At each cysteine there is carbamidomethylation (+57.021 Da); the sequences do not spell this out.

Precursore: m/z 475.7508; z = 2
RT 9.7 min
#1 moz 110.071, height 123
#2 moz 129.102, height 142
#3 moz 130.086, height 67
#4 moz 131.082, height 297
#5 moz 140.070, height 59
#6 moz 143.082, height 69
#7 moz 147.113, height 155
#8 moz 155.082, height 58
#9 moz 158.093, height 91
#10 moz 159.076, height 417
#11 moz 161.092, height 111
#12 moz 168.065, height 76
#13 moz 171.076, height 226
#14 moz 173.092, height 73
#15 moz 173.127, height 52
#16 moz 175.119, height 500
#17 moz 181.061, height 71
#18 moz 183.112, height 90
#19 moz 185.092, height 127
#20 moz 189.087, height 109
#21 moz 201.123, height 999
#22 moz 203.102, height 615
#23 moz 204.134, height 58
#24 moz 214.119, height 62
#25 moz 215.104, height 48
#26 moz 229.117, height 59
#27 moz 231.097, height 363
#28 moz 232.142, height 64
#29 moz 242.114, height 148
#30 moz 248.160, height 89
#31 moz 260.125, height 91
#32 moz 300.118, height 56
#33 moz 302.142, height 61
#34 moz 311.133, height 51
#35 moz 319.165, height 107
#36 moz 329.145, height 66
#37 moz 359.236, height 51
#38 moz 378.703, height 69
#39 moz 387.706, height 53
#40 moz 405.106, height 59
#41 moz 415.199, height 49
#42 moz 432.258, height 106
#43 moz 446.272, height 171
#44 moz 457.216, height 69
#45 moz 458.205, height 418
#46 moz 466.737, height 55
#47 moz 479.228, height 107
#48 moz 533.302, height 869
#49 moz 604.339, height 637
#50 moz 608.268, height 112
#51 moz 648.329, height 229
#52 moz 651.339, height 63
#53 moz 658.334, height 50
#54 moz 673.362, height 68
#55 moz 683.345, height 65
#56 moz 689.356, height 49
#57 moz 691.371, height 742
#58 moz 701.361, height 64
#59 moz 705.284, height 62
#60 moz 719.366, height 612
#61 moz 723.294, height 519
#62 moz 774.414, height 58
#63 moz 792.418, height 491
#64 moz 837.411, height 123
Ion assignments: [(175.12, "y1"), (359.24, "y3"), (446.27, "y4"), (533.30, "y5"), (604.34, "y6"), (691.37, "y7"), (792.42, "y8"), (159.08, "b2"), (260.13, "b3"), (158.09, "y1-NH3"), (673.36, "y7-H2O"), (774.41, "y8-H2O"), (387.71, "y8-H2O²⁺"), (242.11, "b3-H2O"), (329.15, "b4-H2O"), (131.08, "a2"), (466.74, "precursor-H2O²⁺"), (155.08, "internal-AT-H2O"), (161.09, "internal-TS-CO"), (171.08, "internal-TS-H2O"), (173.09, "internal-AT"), (173.13, "internal-SL-CO"), (183.11, "internal-SL-H2O"), (189.09, "internal-TS"), (201.12, "internal-SL")]
Candidate sequences:
#1 SATSASSLAR: very high, 99%
Modifications: none
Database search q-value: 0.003
Protein: Protein-glutamine gamma-glutamyltransferase E (TGM3, A6QP57)
Residues: 465-474
Organism: Bos taurus
Neutral mass: 949.487 Da

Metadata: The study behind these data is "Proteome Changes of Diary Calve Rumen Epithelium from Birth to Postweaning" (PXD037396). The origin of the sample is Bos taurus. Recorded for this sample: strain: Holstein; material: rumen epithelium. Proteolysis: trypsin. Spectra were acquired by HCD fragmentation; the instrument was Q Exactive HF.